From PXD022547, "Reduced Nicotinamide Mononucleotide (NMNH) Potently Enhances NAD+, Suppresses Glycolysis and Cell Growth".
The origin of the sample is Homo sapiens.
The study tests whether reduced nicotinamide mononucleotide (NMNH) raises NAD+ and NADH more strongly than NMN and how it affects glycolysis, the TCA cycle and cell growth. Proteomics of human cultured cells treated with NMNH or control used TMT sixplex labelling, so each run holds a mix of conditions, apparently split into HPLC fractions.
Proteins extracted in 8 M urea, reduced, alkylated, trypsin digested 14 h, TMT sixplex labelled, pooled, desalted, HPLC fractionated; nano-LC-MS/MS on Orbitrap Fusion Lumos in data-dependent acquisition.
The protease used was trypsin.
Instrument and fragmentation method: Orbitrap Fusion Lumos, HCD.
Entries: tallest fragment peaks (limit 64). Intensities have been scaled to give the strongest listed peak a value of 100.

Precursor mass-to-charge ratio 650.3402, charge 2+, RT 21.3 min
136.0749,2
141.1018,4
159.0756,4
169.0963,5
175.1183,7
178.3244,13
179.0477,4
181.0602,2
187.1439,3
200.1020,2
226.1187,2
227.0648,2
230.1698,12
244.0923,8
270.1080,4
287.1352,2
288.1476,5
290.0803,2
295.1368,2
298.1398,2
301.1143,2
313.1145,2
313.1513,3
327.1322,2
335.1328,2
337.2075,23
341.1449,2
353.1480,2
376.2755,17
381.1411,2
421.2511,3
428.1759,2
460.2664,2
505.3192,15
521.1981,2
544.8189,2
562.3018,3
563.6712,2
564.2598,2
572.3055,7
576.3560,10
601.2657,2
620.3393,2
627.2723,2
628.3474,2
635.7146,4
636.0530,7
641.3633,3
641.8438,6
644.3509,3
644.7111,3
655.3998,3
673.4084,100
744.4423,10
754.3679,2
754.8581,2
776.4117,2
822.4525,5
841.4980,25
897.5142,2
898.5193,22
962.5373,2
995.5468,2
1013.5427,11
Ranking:
1. SAQDGPAPAEK(tmt): 0.99
Explained intensity: 65%
Bonds covered: 9 of 10
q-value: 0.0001
Measured neutral mass: 1298.666 Da
Order taken from the database: S1-A2
Fragment ions: {"internal PA-CO": 141.1018, "b2": 159.0756, "internal PA": 169.0963, "internal AQ": 200.1020, "internal GPA": 226.1187, "tag ion": 230.1698, "internal QD": 244.0923, "b3-NH3": 270.1080, "b3": 287.1352, "internal PAE": 298.1398, "internal QDG": 301.1143, "internal DGPA": 341.1449, "y1": 376.2755, "y6(2+)": 421.2511, "y2": 505.3192, "y9-H2O(2+)": 562.3018, "y3": 576.3560, "b7": 627.2723, "y4-H2O": 655.3998, "y4": 673.4084, "y5": 744.4423, "y6": 841.4980, "y7": 898.5193, "y8": 1013.5427}